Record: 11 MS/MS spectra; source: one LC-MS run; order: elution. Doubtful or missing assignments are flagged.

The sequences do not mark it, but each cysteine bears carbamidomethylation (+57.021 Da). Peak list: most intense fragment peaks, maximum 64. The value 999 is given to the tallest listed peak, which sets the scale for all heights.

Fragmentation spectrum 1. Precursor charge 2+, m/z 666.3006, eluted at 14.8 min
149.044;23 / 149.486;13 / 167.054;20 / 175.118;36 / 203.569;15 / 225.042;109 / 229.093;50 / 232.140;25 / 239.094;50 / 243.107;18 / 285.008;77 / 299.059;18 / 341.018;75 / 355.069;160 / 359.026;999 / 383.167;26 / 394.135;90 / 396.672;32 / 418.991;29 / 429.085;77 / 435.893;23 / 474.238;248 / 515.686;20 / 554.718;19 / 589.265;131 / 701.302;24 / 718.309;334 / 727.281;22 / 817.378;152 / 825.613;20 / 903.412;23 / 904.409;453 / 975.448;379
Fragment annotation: 175.118: y1, 232.140: y2, 474.238: y5, 589.265: y6, 718.309: y7, 817.378: y8, 904.409: y9, 975.448: y10, 229.093: b3, 243.107: int. NQ
Call: GGNQASVEN[Deamidated]GNAGR [99%]
Molecular formula: C50H82N20O23
Calculated mass: 1330.5862 Da
Matched intensity: 48%

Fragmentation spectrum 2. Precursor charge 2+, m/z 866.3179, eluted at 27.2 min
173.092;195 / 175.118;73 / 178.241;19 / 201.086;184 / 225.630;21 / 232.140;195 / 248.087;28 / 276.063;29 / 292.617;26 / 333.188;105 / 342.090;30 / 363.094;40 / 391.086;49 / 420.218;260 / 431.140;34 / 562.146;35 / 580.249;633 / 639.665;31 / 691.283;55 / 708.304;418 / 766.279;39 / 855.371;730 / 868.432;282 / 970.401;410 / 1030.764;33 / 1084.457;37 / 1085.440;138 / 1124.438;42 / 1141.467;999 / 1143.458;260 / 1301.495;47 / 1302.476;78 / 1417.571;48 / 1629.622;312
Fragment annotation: 175.118: y1, 232.140: y2, 333.188: y3, 420.218: y4, 580.249: y5, 708.304: y6, 855.371: y7, 970.401: y8, 1141.467: y10, 1301.495: y11, 766.279: y13^2+, 201.086: b2, 431.140: b4, 691.283: y6-NH3, 1124.438: y10-NH3, 173.092: a2, 276.063: int. DC
Call: AEDDCGNDFQCSTGR [99%]
Molecular formula: C65H98N22O30S2
Calculated mass: 1730.6261 Da
Matched intensity: 75%
Cleavage: one end was not made by the enzyme

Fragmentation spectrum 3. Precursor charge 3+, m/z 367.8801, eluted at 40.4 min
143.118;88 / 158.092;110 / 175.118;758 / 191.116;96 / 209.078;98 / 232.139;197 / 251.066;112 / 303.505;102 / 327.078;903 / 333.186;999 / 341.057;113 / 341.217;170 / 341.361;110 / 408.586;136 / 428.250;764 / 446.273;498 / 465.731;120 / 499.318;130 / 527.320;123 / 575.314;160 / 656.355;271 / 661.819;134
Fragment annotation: no assignments
Call: unidentified

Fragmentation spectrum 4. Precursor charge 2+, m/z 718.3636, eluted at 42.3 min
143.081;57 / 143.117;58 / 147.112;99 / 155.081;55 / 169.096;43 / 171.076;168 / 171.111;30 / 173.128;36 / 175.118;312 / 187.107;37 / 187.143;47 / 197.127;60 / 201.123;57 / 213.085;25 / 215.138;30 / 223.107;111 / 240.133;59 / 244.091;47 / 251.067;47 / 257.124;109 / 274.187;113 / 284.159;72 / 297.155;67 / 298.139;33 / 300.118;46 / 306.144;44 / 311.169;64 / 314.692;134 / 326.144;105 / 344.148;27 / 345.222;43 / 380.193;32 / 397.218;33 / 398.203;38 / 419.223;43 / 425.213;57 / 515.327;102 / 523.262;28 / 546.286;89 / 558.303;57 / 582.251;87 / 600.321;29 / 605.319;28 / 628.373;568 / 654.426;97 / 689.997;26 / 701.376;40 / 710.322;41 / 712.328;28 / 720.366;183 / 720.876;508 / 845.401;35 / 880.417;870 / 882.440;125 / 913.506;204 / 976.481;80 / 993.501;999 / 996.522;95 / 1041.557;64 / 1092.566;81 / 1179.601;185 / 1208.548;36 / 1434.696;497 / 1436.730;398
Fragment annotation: 147.112: y1, 419.223: y4, 582.251: y5, 880.417: y8, 993.501: y9, 1092.566: y10, 1179.601: y11, 257.124: b3, 976.481: y9-NH3, 326.144: b4-H2O, 425.213: b5-H2O
Call: AGQSVIGLQM[Dioxidation]GTNK [90%]
Molecular formula: C58H102N18O22S
Calculated mass: 1434.7137 Da
Matched intensity: 34%

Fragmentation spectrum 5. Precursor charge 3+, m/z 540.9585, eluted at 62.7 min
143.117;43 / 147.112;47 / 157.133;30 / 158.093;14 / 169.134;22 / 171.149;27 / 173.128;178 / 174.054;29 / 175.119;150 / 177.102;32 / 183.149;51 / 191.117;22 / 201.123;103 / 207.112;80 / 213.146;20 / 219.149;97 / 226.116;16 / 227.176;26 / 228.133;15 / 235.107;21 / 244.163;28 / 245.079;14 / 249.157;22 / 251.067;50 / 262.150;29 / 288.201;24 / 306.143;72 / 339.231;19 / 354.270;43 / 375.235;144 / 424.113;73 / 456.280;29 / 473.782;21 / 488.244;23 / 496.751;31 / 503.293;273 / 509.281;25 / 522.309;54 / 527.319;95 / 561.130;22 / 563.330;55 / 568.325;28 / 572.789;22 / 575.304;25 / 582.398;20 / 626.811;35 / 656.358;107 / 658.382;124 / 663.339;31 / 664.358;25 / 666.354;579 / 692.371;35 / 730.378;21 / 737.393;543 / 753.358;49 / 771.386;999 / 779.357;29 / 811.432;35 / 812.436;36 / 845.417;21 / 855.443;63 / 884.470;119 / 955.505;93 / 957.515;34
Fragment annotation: 175.119: y1, 262.150: y2, 375.235: y3, 503.293: y4, 666.354: y5, 737.393: y6, 456.280: b4, 527.319: b5, 656.358: b6, 771.386: b7, 884.470: b8, 955.505: b9, 158.093: y1-NH3, 173.128: int. LS-CO, 201.123: int. LS, 207.112: int. AY-CO, 235.107: int. AY
Call: K[Methyl]LEAAEDIAYQLSR [90%]
Molecular formula: C71H117N19O24
Calculated mass: 1619.8519 Da
Matched intensity: 68%

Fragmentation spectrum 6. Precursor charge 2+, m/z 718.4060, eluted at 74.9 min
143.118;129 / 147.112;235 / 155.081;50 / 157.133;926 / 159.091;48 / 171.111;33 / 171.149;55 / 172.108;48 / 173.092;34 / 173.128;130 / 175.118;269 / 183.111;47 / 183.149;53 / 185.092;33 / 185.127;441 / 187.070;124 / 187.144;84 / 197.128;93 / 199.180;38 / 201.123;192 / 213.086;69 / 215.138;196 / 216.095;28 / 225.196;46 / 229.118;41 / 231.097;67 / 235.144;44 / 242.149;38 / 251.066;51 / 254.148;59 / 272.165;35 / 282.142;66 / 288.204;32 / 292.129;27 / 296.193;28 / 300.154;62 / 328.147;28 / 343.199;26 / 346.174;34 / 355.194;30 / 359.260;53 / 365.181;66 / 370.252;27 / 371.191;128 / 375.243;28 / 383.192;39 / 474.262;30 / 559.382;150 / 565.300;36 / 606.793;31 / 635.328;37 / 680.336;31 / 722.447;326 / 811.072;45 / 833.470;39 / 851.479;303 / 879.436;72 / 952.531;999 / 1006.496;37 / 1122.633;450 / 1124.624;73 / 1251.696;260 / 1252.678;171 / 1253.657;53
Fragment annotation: 147.112: y1, 359.260: y3, 559.382: y5, 722.447: y6, 851.479: y7, 952.531: y8, 1122.633: y10, 1251.696: y11, 185.127: b2, 371.191: b4, 833.470: y7-H2O, 157.133: a2, 143.118: int. GL-CO, 171.111: int. GL, 173.128: int. SL-CO, 183.111: int. SL-H2O, 187.070: int. EG, 187.144: int. LT-CO, 197.128: int. LT-H2O, 201.123: int. SL, 213.086: int. TE-H2O, 215.138: int. LT, 231.097: int. TE, 282.142: int. IEG-H2O, 300.154: int. IEG
Call: AIEGLTEYSLLVK [99%]
Molecular formula: C66H110N14O21
Calculated mass: 1434.7970 Da
Matched intensity: 74%
Cleavage: one end was not made by the enzyme

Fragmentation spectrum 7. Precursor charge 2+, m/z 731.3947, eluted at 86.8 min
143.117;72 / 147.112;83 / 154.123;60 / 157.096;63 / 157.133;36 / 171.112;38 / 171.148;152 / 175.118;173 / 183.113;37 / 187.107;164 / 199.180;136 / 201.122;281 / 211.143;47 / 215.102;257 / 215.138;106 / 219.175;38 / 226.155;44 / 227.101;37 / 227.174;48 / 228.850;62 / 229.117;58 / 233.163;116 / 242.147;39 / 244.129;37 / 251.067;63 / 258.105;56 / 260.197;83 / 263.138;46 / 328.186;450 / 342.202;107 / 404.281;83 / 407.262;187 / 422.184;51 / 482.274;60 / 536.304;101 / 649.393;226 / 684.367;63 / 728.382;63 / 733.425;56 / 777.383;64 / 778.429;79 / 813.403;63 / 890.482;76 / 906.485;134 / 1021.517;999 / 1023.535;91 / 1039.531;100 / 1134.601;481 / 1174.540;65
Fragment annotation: 147.112: y1, 260.197: y2, 407.262: y3, 536.304: y4, 649.393: y5, 778.429: y6, 906.485: y7, 1021.517: y8, 1134.601: y9, 215.102: b2, 328.186: b3, 684.367: b6, 813.403: b7, 187.107: a2, 199.180: int. LL-CO, 201.122: int. DL-CO, 227.174: int. LL, 229.117: int. DL, 342.202: int. DLL
Call: VDLLN[Deamidated]QEIEFLK [98%]
Molecular formula: C67H108N14O22
Calculated mass: 1460.7763 Da
Matched intensity: 66%

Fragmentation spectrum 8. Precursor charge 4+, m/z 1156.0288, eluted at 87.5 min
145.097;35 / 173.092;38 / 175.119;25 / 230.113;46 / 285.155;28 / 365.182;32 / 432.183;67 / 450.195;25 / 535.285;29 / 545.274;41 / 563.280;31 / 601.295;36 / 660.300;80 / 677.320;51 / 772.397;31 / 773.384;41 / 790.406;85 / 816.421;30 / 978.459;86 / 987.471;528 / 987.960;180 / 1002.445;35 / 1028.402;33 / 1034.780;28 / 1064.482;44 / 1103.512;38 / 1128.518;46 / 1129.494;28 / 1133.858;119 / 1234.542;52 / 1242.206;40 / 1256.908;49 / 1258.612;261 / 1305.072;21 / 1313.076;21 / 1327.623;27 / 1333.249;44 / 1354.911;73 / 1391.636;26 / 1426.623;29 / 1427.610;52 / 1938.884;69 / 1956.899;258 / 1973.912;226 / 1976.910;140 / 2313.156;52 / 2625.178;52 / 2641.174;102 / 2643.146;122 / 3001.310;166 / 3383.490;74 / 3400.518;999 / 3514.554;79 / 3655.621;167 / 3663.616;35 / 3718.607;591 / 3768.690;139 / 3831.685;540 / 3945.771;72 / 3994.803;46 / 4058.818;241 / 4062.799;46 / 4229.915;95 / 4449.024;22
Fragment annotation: 175.119: y1, 816.421: y6, 1258.612: y10, 1973.912: y16, 3001.310: y24, 1034.780: y25^3+, 1133.858: y28^3+, 3514.554: y29, 3718.607: y31, 3831.685: y32, 4058.818: y34, 4449.024: y38, 173.092: b2, 230.113: b3, 450.195: b5, 563.280: b6, 677.320: b7, 790.406: b8, 1956.899: y16-NH3, 978.459: y16-H2O^2+, 1313.076: y21-NH3^2+, 3994.803: y34-CH4SO, 432.183: b5-H2O, 545.274: b6-H2O, 660.300: b7-NH3, 772.397: b8-H2O, 773.384: b8-NH3, 145.097: a2, 535.285: a6, 285.155: int. GIN
Call: TAGYGINILGM[Oxidation]DPLSTPFDNEFYN[Deamidated]GLCNRDRDGNTLTYYR [20%] or TAGYGINILGM[Oxidation]DPLSTPFDNEFYNGLCNRDRDGN[Deamidated]TLTYYR [20%] or TAGYGINILGM[Oxidation]DPLSTPFDNEFYNGLCN[Deamidated]RDRDGNTLTYYR [15%] or TAGYGINILGMDP[Oxidation]LSTPFDNEFYN[Deamidated]GLCNRDRDGNTLTYYR [5%]

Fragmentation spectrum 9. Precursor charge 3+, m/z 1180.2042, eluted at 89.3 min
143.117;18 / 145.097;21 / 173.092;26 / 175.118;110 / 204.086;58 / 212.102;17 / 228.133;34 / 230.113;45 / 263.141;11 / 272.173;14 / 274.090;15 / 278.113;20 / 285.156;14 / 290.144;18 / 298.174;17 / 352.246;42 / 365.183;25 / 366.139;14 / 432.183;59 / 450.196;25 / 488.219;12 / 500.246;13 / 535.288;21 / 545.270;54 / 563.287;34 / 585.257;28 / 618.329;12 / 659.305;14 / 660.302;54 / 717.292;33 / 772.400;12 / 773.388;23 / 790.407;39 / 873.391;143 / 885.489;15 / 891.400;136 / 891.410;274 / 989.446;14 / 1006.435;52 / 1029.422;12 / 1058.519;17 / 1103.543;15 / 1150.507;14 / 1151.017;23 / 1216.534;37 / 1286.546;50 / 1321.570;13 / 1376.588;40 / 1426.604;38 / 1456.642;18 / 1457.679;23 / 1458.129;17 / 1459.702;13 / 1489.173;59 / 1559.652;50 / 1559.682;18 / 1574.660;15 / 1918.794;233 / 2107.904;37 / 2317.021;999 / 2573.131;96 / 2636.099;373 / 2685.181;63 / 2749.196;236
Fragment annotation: 175.118: y1, 290.144: y2, 173.092: b2, 230.113: b3, 450.196: b5, 790.407: b8, 873.391: y7-NH3, 1150.507: y9-NH3, 1426.604: y11-NH3, 212.102: b3-H2O, 432.183: b5-H2O, 545.270: b6-H2O, 660.302: b7-NH3, 772.400: b8-H2O, 773.388: b8-NH3, 145.097: a2
Call: TAGYGINILGM[Oxidation]DPLSTPFDN[Deamidated]EFYNGLCNRDR at M+1 [25%] or TAGYGINILGM[Oxidation]DPLSTPFDNEFYN[Deamidated]GLCNRDR at M+1 [25%] or TAGYGINILGM[Oxidation]DPLSTPFDNEFYNGLCN[Deamidated]RDR at M+1 [10%]

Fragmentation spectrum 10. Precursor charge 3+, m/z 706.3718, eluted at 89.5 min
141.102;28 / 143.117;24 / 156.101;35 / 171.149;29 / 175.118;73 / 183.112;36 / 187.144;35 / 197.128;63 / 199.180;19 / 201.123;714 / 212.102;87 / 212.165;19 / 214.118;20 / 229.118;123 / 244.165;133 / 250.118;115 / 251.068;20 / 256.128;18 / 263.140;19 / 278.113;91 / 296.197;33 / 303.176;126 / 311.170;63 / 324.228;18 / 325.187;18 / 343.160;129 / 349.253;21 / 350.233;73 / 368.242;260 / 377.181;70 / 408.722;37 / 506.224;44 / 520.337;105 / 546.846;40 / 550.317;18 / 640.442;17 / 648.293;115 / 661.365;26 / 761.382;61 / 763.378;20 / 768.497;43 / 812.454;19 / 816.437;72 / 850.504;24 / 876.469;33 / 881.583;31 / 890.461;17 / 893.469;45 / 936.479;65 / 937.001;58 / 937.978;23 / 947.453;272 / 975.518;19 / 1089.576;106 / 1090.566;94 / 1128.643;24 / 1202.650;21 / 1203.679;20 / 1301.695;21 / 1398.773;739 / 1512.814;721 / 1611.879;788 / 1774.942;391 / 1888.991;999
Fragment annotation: 175.118: y1, 303.176: y2, 648.293: y5, 761.382: y6, 947.453: y7, 1089.576: y8, 1202.650: y9, 1398.773: y11, 1512.814: y12, 1611.879: y13, 1774.942: y14, 1888.991: y15, 229.118: b2, 343.160: b3, 506.224: b4, 936.479: y15-NH3^2+, 201.123: a2, 197.128: int. PV, 212.102: int. NP, 214.118: int. VN, 250.118: int. NY-CO, 263.140: int. YV, 278.113: int. NY, 311.170: int. VNP, 377.181: int. NYV
Call: DINYVNPVIK[Methyl]WLSEEQR [90%]
Molecular formula: C96H149N25O29
Calculated mass: 2116.0953 Da
Matched intensity: 79%

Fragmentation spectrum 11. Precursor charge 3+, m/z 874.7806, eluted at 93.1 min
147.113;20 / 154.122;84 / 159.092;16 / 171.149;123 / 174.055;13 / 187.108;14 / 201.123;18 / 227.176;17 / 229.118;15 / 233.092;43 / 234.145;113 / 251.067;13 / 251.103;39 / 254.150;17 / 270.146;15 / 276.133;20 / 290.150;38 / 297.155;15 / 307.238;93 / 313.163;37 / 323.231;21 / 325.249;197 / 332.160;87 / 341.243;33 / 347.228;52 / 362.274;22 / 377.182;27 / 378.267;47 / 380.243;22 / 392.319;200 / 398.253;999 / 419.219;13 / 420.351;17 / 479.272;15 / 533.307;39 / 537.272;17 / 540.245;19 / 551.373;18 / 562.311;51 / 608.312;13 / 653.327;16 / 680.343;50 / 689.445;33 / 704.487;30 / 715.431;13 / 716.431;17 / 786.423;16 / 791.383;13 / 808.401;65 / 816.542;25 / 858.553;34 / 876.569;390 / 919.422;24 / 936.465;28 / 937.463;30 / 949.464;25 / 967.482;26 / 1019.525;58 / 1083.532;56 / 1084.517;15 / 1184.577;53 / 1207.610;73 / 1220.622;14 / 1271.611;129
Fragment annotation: 147.113: y1, 234.145: y2, 347.228: y3, 533.307: y4, 680.343: y5, 808.401: y6, 936.465: y7, 1083.532: y8, 1184.577: y9, 1271.611: y10, 251.103: b2, 540.245: b4, 653.327: b5, 967.482: b9, 791.383: y6-NH3, 1019.525: y8-CH4SO, 1207.610: y10-CH4SO, 233.092: b2-H2O, 332.160: b3-H2O, 1220.622: b12-H2O, 377.182: int. SVW[Trp->Kynurenin], 159.092: immonium W, 937.463: y7 M+1
Call: YSVW[Trp->Kynurenin]IGGSILASLSTFQQM[Oxidation]WISK [90%]
Molecular formula: C121H184N28O35S
Calculated mass: 2621.3200 Da
Matched intensity: 27%

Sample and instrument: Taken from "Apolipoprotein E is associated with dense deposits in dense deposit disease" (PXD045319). Source species: Homo sapiens. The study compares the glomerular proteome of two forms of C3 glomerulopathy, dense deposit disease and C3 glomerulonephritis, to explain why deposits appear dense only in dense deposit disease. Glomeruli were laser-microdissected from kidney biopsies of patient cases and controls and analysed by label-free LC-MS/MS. FFPE kidney sections; glomeruli laser-microdissected, heat-extracted in Tris/zwittergent, reduced (TCEP), alkylated, trypsin/LysC digested; nanoLC C18 80-min gradient, DDA on Orbitrap Exploris 480 or Q Exactive HF. Sample conditions: material: laser-microdissected glomeruli (FFPE kidney biopsy); clinical group: dense deposit disease. The peptides come from proteins digested with trypsin.